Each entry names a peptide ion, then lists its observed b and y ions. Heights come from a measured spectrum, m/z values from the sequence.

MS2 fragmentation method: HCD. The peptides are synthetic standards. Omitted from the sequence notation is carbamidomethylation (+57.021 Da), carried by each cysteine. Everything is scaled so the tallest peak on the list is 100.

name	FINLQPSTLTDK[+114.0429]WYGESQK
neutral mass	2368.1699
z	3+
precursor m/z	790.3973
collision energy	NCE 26
# mz;int;label
147.113;2;y1
261.160;16;b2
362.203;6;y3
375.203;27;b3
488.287;12;b4
491.246;2;y4
548.267;12;y5
570.278;2;y8++
616.345;7;b5
627.791;1;y9++
678.315;3;y10++
711.331;10;y6
734.857;1;y11++
785.381;3;y12++
828.897;2;y13++
877.423;100;y14++
897.410;9;y7
941.453;11;y15++
997.995;9;y16++
1055.016;28;y17++
1112.039;2;b18++
1139.548;5;y8
1254.575;3;y9
1355.623;6;y10
1468.707;1;y11
1753.839;6;y14

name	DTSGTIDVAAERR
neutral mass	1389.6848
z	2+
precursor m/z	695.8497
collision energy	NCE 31
# mz;int;label
175.119;12;y1
217.082;4;b2
331.220;16;y2
351.206;49;y6++
361.135;1;b4
408.720;4;y7++
462.183;6;b5
465.262;3;y8++
515.786;3;y9++
531.300;2;y4
544.296;5;y10++
575.267;3;b6
587.812;9;y11++
602.337;5;y5
638.336;100;y12++
690.294;7;b7
701.405;19;y6
789.362;1;b8
816.432;5;y7
929.516;2;y8
1216.580;3;b12

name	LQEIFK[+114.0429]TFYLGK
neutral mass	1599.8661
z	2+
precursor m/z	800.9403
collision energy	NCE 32
# mz;int;label
147.113;10;y1
204.134;53;y2
242.150;100;b2
317.218;32;y3
371.193;85;b3
480.282;26;y4
484.277;11;b4
485.771;2;y7++
559.306;12;y8++
615.848;4;y9++
627.350;26;y5
631.345;4;b5
680.369;2;y10++
728.398;53;y6
873.483;3;b6
970.536;40;y7
974.531;2;b7
1117.604;74;y8
1230.688;36;y9
1284.662;4;b9
1359.731;51;y10
1487.789;2;y11

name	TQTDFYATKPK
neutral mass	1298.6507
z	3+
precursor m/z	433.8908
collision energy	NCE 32
# mz;int;label
147.113;12;y1
230.114;46;b2
237.158;3;y4++
244.166;100;y2
272.676;6;y5++
331.161;4;b3
354.208;5;y6++
372.261;20;y3
427.742;8;y7++
446.188;16;b4
473.308;43;y4
485.256;4;y8++
535.779;6;y9++
544.345;94;y5
593.257;9;b5
707.409;34;y6
854.477;11;y7
969.504;4;y8

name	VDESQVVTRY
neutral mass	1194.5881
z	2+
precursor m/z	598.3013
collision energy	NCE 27
# mz;int;label
182.081;13;y1
215.103;60;b2
338.182;16;y2
344.145;25;b3
383.216;2;y6++
426.732;2;y7++
431.177;11;b4
439.230;51;y3
491.254;2;y8++
507.764;8;b9++
538.298;100;y4
559.236;21;b5
637.367;81;y5
658.304;17;b6
757.373;7;b7
765.425;48;y6
852.457;71;y7
858.420;1;b8
981.500;51;y8
1096.527;45;y9

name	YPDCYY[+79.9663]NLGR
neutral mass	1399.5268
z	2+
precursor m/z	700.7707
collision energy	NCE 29
# mz;int;label
232.140;5;y2
261.123;4;b2
345.224;3;y3
376.150;6;b3
459.267;4;y4
513.199;5;y7++
536.181;3;b4
570.713;2;y8++
619.239;100;y9++
702.297;12;y5
865.360;14;y6
1025.391;12;y7
1140.418;30;y8
1237.471;6;y9

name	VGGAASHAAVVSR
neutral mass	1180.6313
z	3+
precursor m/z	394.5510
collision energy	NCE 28
# mz;int;label
157.097;8;b2
175.119;3;y1
214.119;3;b3
262.151;3;y2
361.219;6;y3
370.214;18;y7++
413.730;14;y8++
449.249;11;y9++
460.288;6;y4
484.767;7;y10++
504.267;2;b12++
513.278;23;y11++
531.325;19;y5
541.789;100;y12++
602.362;27;y6
722.358;3;b9
739.421;12;y7
821.426;1;b10
826.453;10;y8
897.490;2;y9

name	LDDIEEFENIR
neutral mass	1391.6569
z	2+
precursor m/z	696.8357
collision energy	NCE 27
# mz;int;label
175.119;7;y1
229.118;22;b2
288.203;4;y2
344.145;78;b3
402.246;10;y3
457.229;7;b4
531.289;17;y4
586.272;5;b5
678.357;35;y5
715.314;3;b6
807.400;51;y6
862.383;1;b7
936.442;100;y7
1049.526;15;y8
1164.553;24;y9
1279.580;12;y10

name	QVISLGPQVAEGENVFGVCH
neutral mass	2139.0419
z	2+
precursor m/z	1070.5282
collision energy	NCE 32
# mz;int;label
156.077;38;y1
228.134;100;b2
316.107;77;y2
341.218;37;b3
415.176;15;y3
428.250;33;b4
472.197;65;y4
598.356;8;b6
619.266;71;y5
718.334;16;y6
771.854;16;y14++
832.377;39;y7
961.420;9;y8
1018.441;53;y9
1147.484;37;y10
1218.521;75;y11
1317.589;25;y12
1542.701;57;y14
1599.722;77;y15
1712.806;9;y16
1799.838;20;y17

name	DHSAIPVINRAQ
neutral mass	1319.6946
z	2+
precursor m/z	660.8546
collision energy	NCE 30
# mz;int;label
147.076;5;y1
253.093;38;b2
340.125;13;b3
399.235;1;y7++
411.162;38;b4
417.229;1;b8++
488.258;2;y4
524.246;30;b5
601.342;2;y5
603.341;2;y11++
700.410;2;y6
797.463;100;y7
910.547;10;y8
981.584;10;y9
1068.616;17;y10

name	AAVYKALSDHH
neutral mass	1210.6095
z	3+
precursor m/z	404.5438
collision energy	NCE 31
# mz;int;label
143.081;54;b2
156.077;100;y1
242.150;8;b3
248.101;3;y4++
293.136;38;y2
404.209;70;y7++
405.213;27;b4
408.163;9;y3
485.741;44;y8++
495.195;38;y4
533.308;8;b5
535.275;19;y9++
570.793;17;y10++
604.345;6;b6
608.279;31;y5
679.316;91;y6
807.411;30;y7
970.474;8;y8

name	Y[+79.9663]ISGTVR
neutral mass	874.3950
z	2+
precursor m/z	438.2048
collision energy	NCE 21
# mz;int;label
175.119;3;y1
274.187;3;y2
316.690;1;y6++
357.121;16;b2
375.235;2;y3
432.257;13;y4
444.153;5;b3
519.289;100;y5
632.373;3;y6

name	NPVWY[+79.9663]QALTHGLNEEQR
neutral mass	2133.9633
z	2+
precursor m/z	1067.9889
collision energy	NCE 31
# mz;int;label
175.119;13;y1
212.103;36;b2
303.178;24;y2
311.171;66;b3
432.220;10;y3
497.251;13;b4
675.306;27;y5
740.280;33;b5
788.390;13;y6
819.867;24;y13++
845.411;89;y7
868.339;8;b6
912.907;70;y14++
939.376;12;b7
962.441;46;y15++
982.470;80;y8
1010.967;49;y16++
1083.518;100;y9
1153.508;10;b9
1196.602;48;y10
1267.639;59;y11
1395.698;33;y12
1638.727;33;y13
1824.807;28;y14